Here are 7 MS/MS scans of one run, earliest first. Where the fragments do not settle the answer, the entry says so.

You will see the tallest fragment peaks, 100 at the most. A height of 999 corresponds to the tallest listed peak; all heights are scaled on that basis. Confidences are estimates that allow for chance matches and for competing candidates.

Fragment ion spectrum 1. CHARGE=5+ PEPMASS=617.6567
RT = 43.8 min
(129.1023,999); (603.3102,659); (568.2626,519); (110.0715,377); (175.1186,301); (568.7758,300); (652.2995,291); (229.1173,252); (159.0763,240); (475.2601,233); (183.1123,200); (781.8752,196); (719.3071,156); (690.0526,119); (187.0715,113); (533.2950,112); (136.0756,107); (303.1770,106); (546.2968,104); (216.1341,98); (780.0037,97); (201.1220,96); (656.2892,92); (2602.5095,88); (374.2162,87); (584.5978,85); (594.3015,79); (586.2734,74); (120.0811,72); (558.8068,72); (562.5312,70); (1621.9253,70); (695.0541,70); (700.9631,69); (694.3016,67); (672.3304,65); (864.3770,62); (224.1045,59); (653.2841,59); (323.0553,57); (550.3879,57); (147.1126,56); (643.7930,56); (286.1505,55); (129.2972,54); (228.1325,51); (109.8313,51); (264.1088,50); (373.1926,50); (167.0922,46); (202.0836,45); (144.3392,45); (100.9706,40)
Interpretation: IDASKNEEDEGHSNSS[+79.9663]PRHS[+79.9663]EAATAQR isolated at M+1 (confidence 75%); or IDAS[+79.9663]KNEEDEGHSNSSPRHS[+79.9663]EAATAQR isolated at M+1 (confidence 5%)
Too few site-determining ions to place the modification firmly.
Matched peaks for the leading candidate:
mz,ion
603.3102,y11-H3PO4²⁺
110.0715,Imm-H
175.1186,y1
652.2995,y11²⁺
229.1173,b2
475.2601,y4
303.1770,y2
546.2968,y5
201.1220,a2
374.2162,y3
643.7930,y11-NH3²⁺
286.1505,y2-NH3

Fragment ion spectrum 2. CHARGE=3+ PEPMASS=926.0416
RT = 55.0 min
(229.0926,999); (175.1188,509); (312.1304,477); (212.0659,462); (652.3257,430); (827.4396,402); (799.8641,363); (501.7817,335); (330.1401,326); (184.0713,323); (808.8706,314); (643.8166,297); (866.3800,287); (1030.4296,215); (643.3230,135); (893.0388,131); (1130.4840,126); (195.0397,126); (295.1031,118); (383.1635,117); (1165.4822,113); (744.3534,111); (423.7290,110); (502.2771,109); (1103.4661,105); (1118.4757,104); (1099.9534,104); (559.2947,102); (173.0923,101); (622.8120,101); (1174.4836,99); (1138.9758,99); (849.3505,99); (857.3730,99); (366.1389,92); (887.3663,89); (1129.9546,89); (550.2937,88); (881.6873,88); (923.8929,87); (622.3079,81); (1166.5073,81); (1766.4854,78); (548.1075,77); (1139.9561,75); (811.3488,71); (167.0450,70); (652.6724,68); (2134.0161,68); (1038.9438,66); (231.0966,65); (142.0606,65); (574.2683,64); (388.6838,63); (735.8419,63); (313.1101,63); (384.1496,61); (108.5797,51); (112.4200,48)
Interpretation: NNTAAETEDDES[+79.9663]DGEDRGGGTSGVRR isolated at M+1 (confidence 99%)
Modified residues: phosphorylation on S12
Calculated monoisotopic mass: 2774.1013 Da
Explained intensity: 61%
Species: Homo sapiens
Order not shown by the fragments: A4-D13, G14-E15, G18-R25
Matched peaks:
mz,ion
229.0926,b2
175.1188,y1
312.1304,b3-H2O
212.0659,b2-NH3
652.3257,y13²⁺
501.7817,y10²⁺
330.1401,b3
808.8706,y16-H3PO4²⁺
643.8166,y13-NH3²⁺
866.3800,y17-H3PO4²⁺
643.3230,y13-H2O²⁺
893.0388,prec-H3PO4³⁺
383.1635,b4-H2O
744.3534,y15-H3PO4²⁺
423.7290,y9²⁺
1103.4661,y21-H3PO4²⁺
559.2947,y11²⁺
173.0923,internal-TA
1138.9758,y22-H3PO4²⁺
849.3505,y16-NH3²⁺
550.2937,y11-H2O²⁺
923.8929,y18-H3PO4²⁺
1038.9438,y20-H3PO4²⁺
231.0966,internal-ET
313.1101,b3-NH3
384.1496,b4-NH3

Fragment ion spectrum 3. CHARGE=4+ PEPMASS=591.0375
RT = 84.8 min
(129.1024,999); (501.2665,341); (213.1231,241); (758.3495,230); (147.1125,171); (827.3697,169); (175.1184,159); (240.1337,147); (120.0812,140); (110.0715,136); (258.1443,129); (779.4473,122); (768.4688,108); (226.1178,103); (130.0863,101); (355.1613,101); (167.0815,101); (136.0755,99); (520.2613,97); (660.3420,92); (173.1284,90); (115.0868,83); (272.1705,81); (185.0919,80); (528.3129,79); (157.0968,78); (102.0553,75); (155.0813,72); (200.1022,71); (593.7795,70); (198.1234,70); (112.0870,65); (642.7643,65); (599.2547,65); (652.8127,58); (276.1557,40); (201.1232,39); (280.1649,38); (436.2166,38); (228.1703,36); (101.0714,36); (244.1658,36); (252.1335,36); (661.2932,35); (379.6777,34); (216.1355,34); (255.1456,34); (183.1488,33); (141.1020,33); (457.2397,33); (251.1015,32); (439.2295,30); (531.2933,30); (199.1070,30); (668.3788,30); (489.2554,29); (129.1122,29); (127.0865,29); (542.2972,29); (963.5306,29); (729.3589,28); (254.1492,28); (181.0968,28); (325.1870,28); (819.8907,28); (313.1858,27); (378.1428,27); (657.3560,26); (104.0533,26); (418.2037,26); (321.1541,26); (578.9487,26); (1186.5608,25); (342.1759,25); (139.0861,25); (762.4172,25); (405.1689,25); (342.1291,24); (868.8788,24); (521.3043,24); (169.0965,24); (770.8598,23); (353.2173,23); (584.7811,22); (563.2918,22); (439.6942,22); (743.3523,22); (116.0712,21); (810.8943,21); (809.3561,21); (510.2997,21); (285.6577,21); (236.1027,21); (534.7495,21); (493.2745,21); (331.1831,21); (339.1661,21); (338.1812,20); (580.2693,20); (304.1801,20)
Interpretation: VKAQTPPGPSLSGSKS[+79.9663]PC[+57.0215]PQEK isolated at M+1 (confidence 90%); or VKAQTPPGPSLSGS[+79.9663]KSPC[+57.0215]PQEK isolated at M+1 (confidence 10%)
Too few site-determining ions to place the modification firmly.
Modified residues: phosphorylation on S16 and carbamidomethylation on C18
Calculated monoisotopic mass: 2359.1243 Da
Explained intensity: 48%
Species: Homo sapiens
Order not shown by the fragments: V1-K2, A3-T5, P7-G8, P9-S10, G13-S16, P19-Q20
Matched peaks for the leading candidate:
mz,ion
129.1024,y1-H2O
501.2665,y4
758.3495,y6
147.1125,y1
827.3697,y7-H3PO4
258.1443,y2-H2O
779.4473,b8
130.0863,y1-NH3
355.1613,internal-PQE
528.3129,b5
102.0553,Imm-E
593.7795,y11-H3PO4²⁺
642.7643,y11²⁺
599.2547,y10²⁺
276.1557,y2
436.2166,internal-PPGPS
228.1703,b2
101.0714,Imm-Q
252.1335,internal-PPG
661.2932,y5
379.6777,y6²⁺
141.1020,b3-H2O²⁺
963.5306,b10
313.1858,b6²⁺
1186.5608,y11-H3PO4
762.4172,b8-NH3
510.2997,b5-H2O
339.1661,internal-PGPS
304.1801,b6-H2O²⁺

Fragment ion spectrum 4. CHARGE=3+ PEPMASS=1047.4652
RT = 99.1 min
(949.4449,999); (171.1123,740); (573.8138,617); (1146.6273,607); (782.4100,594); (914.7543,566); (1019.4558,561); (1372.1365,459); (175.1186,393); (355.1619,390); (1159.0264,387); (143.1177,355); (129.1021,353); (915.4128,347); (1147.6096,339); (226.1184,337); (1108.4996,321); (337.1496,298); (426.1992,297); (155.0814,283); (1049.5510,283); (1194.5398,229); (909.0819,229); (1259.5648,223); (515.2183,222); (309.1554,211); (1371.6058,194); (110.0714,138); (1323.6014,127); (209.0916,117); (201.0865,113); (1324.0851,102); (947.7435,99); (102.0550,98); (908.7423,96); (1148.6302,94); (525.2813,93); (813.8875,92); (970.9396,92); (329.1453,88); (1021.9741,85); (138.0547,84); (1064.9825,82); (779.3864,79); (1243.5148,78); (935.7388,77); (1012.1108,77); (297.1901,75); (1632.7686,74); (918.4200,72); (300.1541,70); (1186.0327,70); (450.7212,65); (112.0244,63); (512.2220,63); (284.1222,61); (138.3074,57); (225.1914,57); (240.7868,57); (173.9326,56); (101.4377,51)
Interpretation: VAEPGAEATSSTGEESGS[+79.9663]EHPPAVPMHNKR isolated at M+1 (confidence 40%); or VAEPGAEATSSTGEES[+79.9663]GSEHPPAVPMHNKR isolated at M+1 (confidence 30%); or VAEPGAEATSS[+79.9663]TGEESGSEHPPAVPMHNKR isolated at M+1 (confidence 10%); or VAEPGAEATSST[+79.9663]GEESGSEHPPAVPMHNKR isolated at M+1 (confidence 5%)
Too few site-determining ions to place the modification firmly.
Species: Homo sapiens
Matched peaks for the leading candidate:
mz,ion
171.1123,b2
573.8138,y10²⁺
1146.6273,y10
782.4100,y6
175.1186,y1
355.1619,internal-AEPG
1159.0264,y22-H3PO4²⁺
143.1177,a2
226.1184,internal-PGA
1108.4996,y21-H3PO4²⁺
426.1992,internal-PGAEA
1049.5510,y9
1194.5398,y23-H3PO4²⁺
1371.6058,y27-H3PO4²⁺
110.0714,Imm-H
102.0550,Imm-E
525.2813,y9²⁺
970.9396,y18-H3PO4²⁺
329.1453,internal-GAEA
1064.9825,y20-H3PO4²⁺
300.1541,b3
284.1222,internal-EPG

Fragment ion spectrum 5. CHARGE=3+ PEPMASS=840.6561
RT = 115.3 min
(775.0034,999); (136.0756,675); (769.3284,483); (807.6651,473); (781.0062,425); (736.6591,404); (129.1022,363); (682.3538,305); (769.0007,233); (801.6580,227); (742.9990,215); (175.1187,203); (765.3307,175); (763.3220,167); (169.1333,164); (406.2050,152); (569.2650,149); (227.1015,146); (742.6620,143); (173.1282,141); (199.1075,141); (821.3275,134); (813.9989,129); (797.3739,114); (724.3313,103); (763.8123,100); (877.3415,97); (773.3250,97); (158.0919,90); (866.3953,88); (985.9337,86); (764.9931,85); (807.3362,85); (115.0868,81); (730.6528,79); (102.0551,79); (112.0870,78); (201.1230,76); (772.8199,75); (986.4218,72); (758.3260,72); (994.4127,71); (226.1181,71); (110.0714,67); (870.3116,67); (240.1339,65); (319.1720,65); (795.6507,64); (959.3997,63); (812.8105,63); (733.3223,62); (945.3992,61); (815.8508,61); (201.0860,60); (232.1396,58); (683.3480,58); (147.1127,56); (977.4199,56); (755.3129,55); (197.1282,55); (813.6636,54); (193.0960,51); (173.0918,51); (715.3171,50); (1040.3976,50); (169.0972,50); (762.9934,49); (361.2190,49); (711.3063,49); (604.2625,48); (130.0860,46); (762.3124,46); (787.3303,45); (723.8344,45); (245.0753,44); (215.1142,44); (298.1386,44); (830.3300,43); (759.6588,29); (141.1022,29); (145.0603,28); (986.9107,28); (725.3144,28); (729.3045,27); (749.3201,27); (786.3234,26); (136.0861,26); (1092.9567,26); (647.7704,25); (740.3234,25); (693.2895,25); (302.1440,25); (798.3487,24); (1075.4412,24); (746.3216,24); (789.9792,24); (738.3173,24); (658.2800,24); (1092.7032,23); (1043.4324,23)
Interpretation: DGYGGSRDS[+79.9663]YSSSRS[+79.9663]DLYSSGR isolated at M+1 (confidence 85%)
Modified residues: phosphorylation on S9 and phosphorylation on S15
Calculated monoisotopic mass: 2517.9435 Da
Explained intensity: 33%
Species: Homo sapiens
Order not shown by the fragments: D1-R7, D8-S9, Y10-S11, S13-S15
Matched peaks:
mz,ion
136.0756,Imm-Y
807.6651,prec-H3PO4³⁺
682.3538,y6
175.1187,y1
406.2050,y4
569.2650,y5
797.3739,y7
724.3313,y13-H3PO4²⁺+i
763.8123,y13-H2O²⁺
877.3415,b9-H3PO4
773.3250,y13²⁺+i
158.0919,y1-NH3
866.3953,y8-H3PO4
807.3362,y14-H3PO4²⁺
112.0870,Imm-R-NH3
772.8199,y13²⁺
986.4218,y17-H3PO4²⁺
870.3116,b16-H3PO4²⁺
319.1720,y3
812.8105,b15-H3PO4²⁺
232.1396,y2
1040.3976,b10-H3PO4
604.2625,y10²⁺
723.8344,y13-H3PO4²⁺
215.1142,y2-NH3
145.0603,a2
729.3045,b14-H3PO4²⁺
647.7704,y11²⁺
693.2895,b7
302.1440,y3-NH3
1043.4324,y19-H3PO4²⁺

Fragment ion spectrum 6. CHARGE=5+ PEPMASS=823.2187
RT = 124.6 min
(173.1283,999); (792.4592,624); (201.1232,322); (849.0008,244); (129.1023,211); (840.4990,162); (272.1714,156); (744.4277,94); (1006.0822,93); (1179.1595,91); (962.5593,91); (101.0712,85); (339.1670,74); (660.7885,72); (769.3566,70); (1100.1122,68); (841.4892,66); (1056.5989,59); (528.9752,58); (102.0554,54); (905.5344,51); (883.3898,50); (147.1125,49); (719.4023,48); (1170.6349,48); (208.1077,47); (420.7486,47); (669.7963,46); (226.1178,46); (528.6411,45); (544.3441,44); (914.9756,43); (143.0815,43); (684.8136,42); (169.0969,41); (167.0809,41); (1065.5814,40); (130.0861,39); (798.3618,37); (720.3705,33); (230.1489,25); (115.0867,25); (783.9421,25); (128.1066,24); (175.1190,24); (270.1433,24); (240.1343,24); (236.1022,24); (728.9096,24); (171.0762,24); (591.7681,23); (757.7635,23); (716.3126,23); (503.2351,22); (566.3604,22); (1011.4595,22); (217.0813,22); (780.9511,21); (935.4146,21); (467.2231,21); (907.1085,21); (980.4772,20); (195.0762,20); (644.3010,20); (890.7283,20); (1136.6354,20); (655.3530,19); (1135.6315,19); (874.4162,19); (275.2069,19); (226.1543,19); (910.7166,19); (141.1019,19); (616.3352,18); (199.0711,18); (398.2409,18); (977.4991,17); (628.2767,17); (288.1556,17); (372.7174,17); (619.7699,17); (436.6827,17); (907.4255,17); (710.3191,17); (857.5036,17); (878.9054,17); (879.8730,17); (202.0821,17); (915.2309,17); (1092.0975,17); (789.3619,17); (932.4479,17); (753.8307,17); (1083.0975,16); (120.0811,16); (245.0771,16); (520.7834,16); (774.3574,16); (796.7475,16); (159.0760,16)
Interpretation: TVSS[+79.9663]PPTS[+79.9663]PRPGSAATVSASTSNIIPPRHQKPAGAPATKK isolated at M+2 (confidence 35%); or TVSS[+79.9663]PPTSPRPGS[+79.9663]AATVSASTSNIIPPRHQKPAGAPATKK isolated at M+2 (confidence 10%); or TVSSPPTS[+79.9663]PRPGS[+79.9663]AATVSASTSNIIPPRHQKPAGAPATKK isolated at M+2 (confidence 10%); or TVSS[+79.9663]PPTSPRPGSAAT[+79.9663]VSASTSNIIPPRHQKPAGAPATKK isolated at M+2 (confidence 5%)
Too few site-determining ions to place the modification firmly.
Matched peaks for the leading candidate:
mz,ion
173.1283,a2
792.4592,y15²⁺
201.1232,b2
849.0008,y16²⁺
129.1023,y1-H2O
840.4990,y9
744.4277,internal-PPRHQK
1006.0822,y19²⁺
1179.1595,y23²⁺
962.5593,y18²⁺
101.0712,Imm-Q
1100.1122,y21²⁺
1056.5989,y20²⁺
528.9752,y15³⁺+i
905.5344,y17²⁺
147.1125,y1
1170.6349,y23-NH3²⁺
420.7486,y9²⁺
226.1178,internal-PAG
528.6411,y15³⁺
544.3441,y5
143.0815,internal-AA
169.0969,internal-PA
130.0861,y1-NH3
230.1489,internal-TK
115.0867,internal-AA-CO
783.9421,y15-NH3²⁺
270.1433,b3-H2O
240.1343,internal-APA
716.3126,internal-PPTS[+79.9663]PR
1135.6315,y22²⁺
275.2069,y2
226.1543,internal-KP
141.1019,internal-PA-CO
398.2409,internal-PATK
288.1556,b3
907.4255,b19-H3PO4²⁺
202.0821,internal-SN
159.0760,internal-SA

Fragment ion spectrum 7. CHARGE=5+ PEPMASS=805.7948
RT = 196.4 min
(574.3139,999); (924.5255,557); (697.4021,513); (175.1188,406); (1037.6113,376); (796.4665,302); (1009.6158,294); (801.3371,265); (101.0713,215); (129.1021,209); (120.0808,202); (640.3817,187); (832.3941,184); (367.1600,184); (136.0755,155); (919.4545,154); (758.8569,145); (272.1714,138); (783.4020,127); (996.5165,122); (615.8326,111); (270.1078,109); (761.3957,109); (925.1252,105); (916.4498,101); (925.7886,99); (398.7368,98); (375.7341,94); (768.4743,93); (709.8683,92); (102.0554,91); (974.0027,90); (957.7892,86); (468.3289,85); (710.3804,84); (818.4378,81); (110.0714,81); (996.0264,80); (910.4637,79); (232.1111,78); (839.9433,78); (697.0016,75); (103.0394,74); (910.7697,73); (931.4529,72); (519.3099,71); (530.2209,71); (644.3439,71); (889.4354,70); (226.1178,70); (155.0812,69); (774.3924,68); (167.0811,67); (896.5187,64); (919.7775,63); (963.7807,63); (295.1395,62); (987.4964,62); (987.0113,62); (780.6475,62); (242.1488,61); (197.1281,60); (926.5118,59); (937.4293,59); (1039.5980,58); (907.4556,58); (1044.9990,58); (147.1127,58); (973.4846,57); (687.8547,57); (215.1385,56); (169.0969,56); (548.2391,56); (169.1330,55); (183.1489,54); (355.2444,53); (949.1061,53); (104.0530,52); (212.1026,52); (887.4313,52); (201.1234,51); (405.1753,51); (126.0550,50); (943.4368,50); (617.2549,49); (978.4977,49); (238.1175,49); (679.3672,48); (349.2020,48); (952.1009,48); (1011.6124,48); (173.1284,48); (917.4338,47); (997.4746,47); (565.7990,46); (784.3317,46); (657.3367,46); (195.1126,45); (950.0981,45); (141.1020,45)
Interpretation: RVVLGDGVQLPPGDYSTT[+79.9663]PGGTLFSTT[+79.9663]PGGTRIIYDR isolated at M+1 (confidence 45%); or RVVLGDGVQLPPGDYS[+79.9663]TTPGGTLFSTT[+79.9663]PGGTRIIYDR isolated at M+1 (confidence 20%); or RVVLGDGVQLPPGDYST[+79.9663]TPGGTLFSTT[+79.9663]PGGTRIIYDR isolated at M+1 (confidence 10%); or RVVLGDGVQLPPGDY[+79.9663]STTPGGTLFSTT[+79.9663]PGGTRIIYDR isolated at M+1 (confidence 5%)
Too few site-determining ions to place the modification firmly.
Matched peaks for the leading candidate:
mz,ion
574.3139,y10²⁺
924.5255,b9
697.4021,b7
175.1188,y1
1037.6113,b10
796.4665,b8
1009.6158,a10
101.0713,Imm-Q
120.0808,b2-NH3²⁺
640.3817,b6
832.3941,y14²⁺
367.1600,internal-PPGD
136.0755,Imm-Y
758.8569,y13²⁺
783.4020,y14-H3PO4²⁺
996.5165,b20-H3PO4²⁺
615.8326,y11-H3PO4²⁺
270.1078,internal-PGD
398.7368,b8²⁺
768.4743,a8
709.8683,y13-H3PO4²⁺
468.3289,b4
996.0264,y19-H3PO4²⁺
839.9433,y15-H3PO4²⁺
697.0016,y19³⁺
519.3099,b10²⁺
530.2209,internal-PPGDY
155.0812,internal-PG
242.1488,internal-QL
197.1281,internal-TL-H2O
1044.9990,y19²⁺
215.1385,internal-TL
355.2444,b3
212.1026,internal-PGG
617.2549,internal-PPGDYS
679.3672,y5
349.2020,b7²⁺
565.7990,y10-NH3²⁺
195.1126,internal-PP

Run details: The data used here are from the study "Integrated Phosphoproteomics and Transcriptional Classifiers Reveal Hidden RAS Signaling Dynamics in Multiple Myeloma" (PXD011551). Species of origin: Homo sapiens. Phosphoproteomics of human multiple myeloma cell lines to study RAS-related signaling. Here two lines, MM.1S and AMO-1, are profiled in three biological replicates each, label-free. Sample conditions: health: multiple myeloma; strain: AMO-1; extract: phosphopeptide enrichment (Fe3+-IMAC). Proteins were proteolysed with trypsin. Spectra from Q Exactive Plus, fragmentation method HCD.